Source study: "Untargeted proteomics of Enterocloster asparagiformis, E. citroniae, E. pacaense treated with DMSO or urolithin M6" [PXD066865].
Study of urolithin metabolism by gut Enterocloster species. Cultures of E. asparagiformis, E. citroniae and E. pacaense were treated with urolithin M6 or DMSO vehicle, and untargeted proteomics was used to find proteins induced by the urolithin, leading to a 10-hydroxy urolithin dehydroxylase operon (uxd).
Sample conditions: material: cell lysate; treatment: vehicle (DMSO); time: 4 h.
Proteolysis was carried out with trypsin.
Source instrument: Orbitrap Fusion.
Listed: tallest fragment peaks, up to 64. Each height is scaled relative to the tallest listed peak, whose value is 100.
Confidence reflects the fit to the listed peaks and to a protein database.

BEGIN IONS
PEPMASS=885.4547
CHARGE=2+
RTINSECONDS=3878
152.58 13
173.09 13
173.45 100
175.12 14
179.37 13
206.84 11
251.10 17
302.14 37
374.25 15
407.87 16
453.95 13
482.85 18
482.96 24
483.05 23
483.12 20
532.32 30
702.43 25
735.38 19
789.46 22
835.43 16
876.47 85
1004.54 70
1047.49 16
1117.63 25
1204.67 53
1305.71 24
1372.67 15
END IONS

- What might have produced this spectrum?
  TAEYTSLQSSAVSAAKR 99%

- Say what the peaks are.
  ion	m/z
y_9	876.47
y_10	1004.54
y_12	1204.67
b_3	302.14
y_5	532.32
y_7	702.43
y_11	1117.63
y_13	1305.71
y_8	789.46
y_3	374.25
y_1	175.12
b_2	173.09

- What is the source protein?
  Acetyl-CoA carboxylase carboxyltransferase component (ABID13_002804, A0A3E2VK74, Enterocloster citroniae), residues 429 to 445.

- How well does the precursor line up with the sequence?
  Calculated m/z: 885.4550; error: -0.4 ppm.

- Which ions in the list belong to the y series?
  y1, y3, y5, y7, y8, y9, y10, y11, y12 and y13.